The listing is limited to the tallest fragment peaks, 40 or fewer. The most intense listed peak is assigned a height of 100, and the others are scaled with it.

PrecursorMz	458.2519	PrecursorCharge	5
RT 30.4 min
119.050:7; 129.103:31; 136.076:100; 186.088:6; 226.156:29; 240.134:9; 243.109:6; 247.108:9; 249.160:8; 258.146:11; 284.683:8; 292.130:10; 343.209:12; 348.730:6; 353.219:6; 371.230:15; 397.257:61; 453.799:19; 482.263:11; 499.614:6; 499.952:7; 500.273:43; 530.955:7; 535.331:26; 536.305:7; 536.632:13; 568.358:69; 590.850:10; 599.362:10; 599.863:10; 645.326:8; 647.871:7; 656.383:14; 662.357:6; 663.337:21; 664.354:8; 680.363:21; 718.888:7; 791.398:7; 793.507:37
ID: KELEYQANNQYIPKPKPAR (near certain, 99%)
Formula: C103H163N29O30 | Calculated mass: 2286.2121 Da | Mass error: +4.8 ppm | Source protein: UDP-glucuronic acid decarboxylase 1 (UXS1, Q8NBZ7) | Residues: 393-411 | Neutral mass: 2286.223 Da | Stretches of unproven order: K1-E2, A7-N8, P15-K16, P17-R19
What each peak is:
136.076 imm. Y
186.088 internal AN
226.156 internal PK
240.134 b2-H2O
243.109 internal NQ
258.146 b2
284.683 y5++
292.130 internal YQ
343.209 y3
348.730 y6++
353.219 b3-H2O
371.230 b3
397.257 y7++
453.799 y8++
482.263 b4-H2O
499.614 y13+++
499.952 y13+++ M+1
500.273 b4
535.331 y9++
568.358 y5
590.850 y10-NH3++
599.362 y10++
599.863 y10++ M+1
645.326 b5-H2O
647.871 y11-NH3++
656.383 y11++
663.337 b5
791.398 b6
793.507 y7

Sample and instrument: The sample is from Homo sapiens. The proteins were cleaved with trypsin. Fragmentation method: HCD.